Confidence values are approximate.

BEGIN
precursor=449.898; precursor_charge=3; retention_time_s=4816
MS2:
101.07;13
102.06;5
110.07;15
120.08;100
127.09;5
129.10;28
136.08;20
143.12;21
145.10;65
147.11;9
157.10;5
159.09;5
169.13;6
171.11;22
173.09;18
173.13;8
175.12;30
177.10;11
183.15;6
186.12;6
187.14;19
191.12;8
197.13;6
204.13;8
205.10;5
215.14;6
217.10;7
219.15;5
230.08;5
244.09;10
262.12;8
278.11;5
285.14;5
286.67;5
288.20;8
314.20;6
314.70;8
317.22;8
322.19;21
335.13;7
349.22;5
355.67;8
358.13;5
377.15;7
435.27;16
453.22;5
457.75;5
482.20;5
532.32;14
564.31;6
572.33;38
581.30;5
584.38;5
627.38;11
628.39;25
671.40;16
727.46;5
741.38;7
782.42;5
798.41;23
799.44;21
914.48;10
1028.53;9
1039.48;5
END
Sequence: TAFNDQVHLFR
Confidence in the match: 0.99
Other contenders: none in contention
Molecular formula: C61H90N18O17
Calculated mass: 1346.6731 Da
Share of listed intensity explained: 49%
Protein match: Uncharacterized protein (DPMN_034395, A0A9D4RJQ4)
Position in protein: 319-329
Residues whose order the peaks leave open: T1-A2, D5-Q6
Annotation: {"175.12": "y1", "322.19": "y2", "435.27": "y3", "572.33": "y4", "286.67": "y4++", "671.40": "y5", "914.48": "y7", "457.75": "y7++", "1028.53": "y8", "173.09": "b2", "782.42": "y6-NH3", "145.10": "a2", "230.08": "internal ND", "244.09": "internal DQ", "262.12": "internal FN", "358.13": "internal NDQ", "377.15": "internal FND", "101.07": "immonium Q", "110.07": "immonium H", "120.08": "immonium F"}

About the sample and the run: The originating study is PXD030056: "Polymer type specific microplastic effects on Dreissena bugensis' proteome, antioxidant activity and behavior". The sample derives from Dreissena rostriformis bugensis. Sample details: material: digestive gland. Protease used: trypsin. Instrument for these spectra: Q Exactive HF-X.